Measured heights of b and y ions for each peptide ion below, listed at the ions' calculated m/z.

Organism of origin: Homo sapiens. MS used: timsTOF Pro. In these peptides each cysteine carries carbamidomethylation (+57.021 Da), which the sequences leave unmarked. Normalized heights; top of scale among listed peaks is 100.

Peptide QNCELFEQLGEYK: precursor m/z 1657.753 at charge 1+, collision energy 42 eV
439.219 53 [y3]
496.240 100 [y4]
609.324 37 [y5]
645.266 47 [b5]
737.383 77 [y6]
866.425 31 [y7]

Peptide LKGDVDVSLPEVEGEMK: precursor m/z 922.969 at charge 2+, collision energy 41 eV
242.186 62 [b2]
513.303 63 [b5]
692.328 63 [y6]
727.398 37 [b7]
814.430 44 [b8]
918.424 40 [y8]
927.515 44 [b9]
1031.508 51 [y9]
1118.540 100 [y10]
1381.721 42 [b13]
1431.704 13 [y13]
1567.785 40 [b15]

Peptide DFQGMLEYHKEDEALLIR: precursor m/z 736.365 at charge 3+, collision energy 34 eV
391.161 40 [b3]
448.183 33 [b4]
514.371 34 [y4]
543.811 51 [y9²⁺]
561.240 37 [b9²⁺]
579.223 31 [b5]
585.408 19 [y5]
612.341 48 [y10²⁺]
692.307 56 [b6]
693.872 36 [y11²⁺]
714.451 25 [y6]
758.394 57 [y12²⁺]
814.936 62 [y13²⁺]
829.478 26 [y7]
880.456 27 [y14²⁺]
908.967 100 [y15²⁺]
958.520 33 [y8]
972.996 52 [y16²⁺]
1046.530 51 [y17²⁺]
1086.615 26 [y9]
1223.674 28 [y10]
1515.780 41 [y12]

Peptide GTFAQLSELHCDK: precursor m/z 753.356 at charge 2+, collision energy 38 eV
306.145 29 [b3]
422.170 27 [y3]
505.241 21 [b5]
559.229 62 [y4]
618.325 30 [b6]
672.313 18 [y5]
801.356 33 [y6]
888.388 25 [y7]
947.483 21 [b9]
1001.472 100 [y8]
1129.531 3 [y9]
1200.568 21 [y10]

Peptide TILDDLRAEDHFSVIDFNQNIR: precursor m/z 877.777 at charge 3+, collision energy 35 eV
530.305 100 [y4]
640.318 80 [b11²⁺]
644.347 80 [y5]
676.852 98 [y11²⁺]
757.368 80 [b13²⁺]
791.416 67 [y6]
806.902 75 [b14²⁺]
863.444 83 [b15²⁺]
906.443 91 [y7]
994.492 75 [b17²⁺]
1019.527 70 [y8]
1027.542 50 [b9]
1051.513 81 [b18²⁺]
1118.595 48 [y9]
1152.554 61 [y19²⁺]
1205.627 7 [y10]
1209.096 47 [y20²⁺]
1352.696 56 [y11]

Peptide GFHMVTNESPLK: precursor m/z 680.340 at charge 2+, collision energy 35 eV
357.250 58 [y3]
473.197 74 [b4]
572.265 60 [b5]
673.313 53 [b6]
787.356 100 [b7]
788.415 72 [y7]
887.483 50 [y8]
916.398 50 [b8]
1018.524 25 [y9]

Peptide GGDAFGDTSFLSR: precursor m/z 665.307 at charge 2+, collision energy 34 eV
230.077 50 [b3]
301.114 85 [b4]
448.183 100 [b5]
522.303 47 [y4]
609.336 63 [y5]
620.231 46 [b7]
710.383 89 [y6]
825.410 52 [y7]
882.432 79 [y8]
1029.500 19 [y9]
1100.537 36 [y10]

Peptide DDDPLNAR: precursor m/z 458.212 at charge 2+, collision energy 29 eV
231.061 41 [b2]
246.156 32 [y2]
346.088 59 [b3]
360.199 57 [y3]
443.141 37 [b4]
473.283 100 [y4]
570.336 48 [y5]
685.363 24 [y6]

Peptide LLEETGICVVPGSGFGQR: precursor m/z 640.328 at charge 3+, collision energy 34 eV
360.199 62 [y3]
403.201 36 [y8²⁺]
485.261 53 [b4]
586.308 57 [b5]
643.330 46 [b6]
651.321 52 [y6]
708.342 45 [y7]
756.414 24 [b7]
805.395 100 [y8]

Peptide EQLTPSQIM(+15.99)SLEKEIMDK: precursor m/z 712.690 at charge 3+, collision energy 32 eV
569.293 100 [b5]
763.402 65 [y6]
832.915 40 [y14²⁺]
883.439 46 [y15²⁺]
892.444 31 [y7]
1244.619 40 [b11]
1373.662 36 [b12]

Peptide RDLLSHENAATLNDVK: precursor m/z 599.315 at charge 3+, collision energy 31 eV
246.181 37 [y2]
272.135 19 [b2]
426.222 14 [b7²⁺]
475.251 29 [y4]
483.244 43 [b8²⁺]
498.303 27 [b4]
518.762 37 [b9²⁺]
554.281 100 [b10²⁺]
585.336 32 [b5]
588.335 25 [y5]
604.805 40 [b11²⁺]
606.304 28 [y11²⁺]
689.383 20 [y6]
718.368 39 [b13²⁺]
722.394 22 [b6]
760.420 17 [y7]
775.882 25 [b14²⁺]
825.416 14 [b15²⁺]
831.457 35 [y8]
945.500 24 [y9]
1074.543 18 [y10]
1107.554 6 [b10]